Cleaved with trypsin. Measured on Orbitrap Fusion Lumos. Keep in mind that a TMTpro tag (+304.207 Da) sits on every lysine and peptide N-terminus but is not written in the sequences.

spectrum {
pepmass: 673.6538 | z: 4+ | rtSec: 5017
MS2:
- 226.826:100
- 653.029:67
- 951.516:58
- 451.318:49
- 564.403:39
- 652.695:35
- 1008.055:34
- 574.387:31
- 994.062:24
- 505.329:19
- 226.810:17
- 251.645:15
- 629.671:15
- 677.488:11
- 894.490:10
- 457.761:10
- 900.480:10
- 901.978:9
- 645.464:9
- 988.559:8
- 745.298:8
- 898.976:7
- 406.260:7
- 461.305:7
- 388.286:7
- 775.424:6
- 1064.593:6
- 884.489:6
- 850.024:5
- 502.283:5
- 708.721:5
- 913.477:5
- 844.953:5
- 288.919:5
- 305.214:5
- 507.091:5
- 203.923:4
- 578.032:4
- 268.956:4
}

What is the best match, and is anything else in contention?
TVPYEVAEIRPQ(deam)VGGIIIK
ID confidence: 90%

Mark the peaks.
y1 at 451.318, y2 at 564.403, y3 at 677.488, y13²⁺ at 850.024, b1 at 406.260, b2 at 505.329, b5 at 894.490, b7 at 1064.593, b12²⁺ at 844.953, b15²⁺ at 951.516, b16²⁺ at 1008.055, a3 at 574.387, tag ion at 305.214

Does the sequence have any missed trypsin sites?
None were missed.

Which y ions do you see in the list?
y1, y2, y3 and y13.

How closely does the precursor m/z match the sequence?
Using the theoretical m/z of 673.6540, one obtains an error of -0.3 ppm.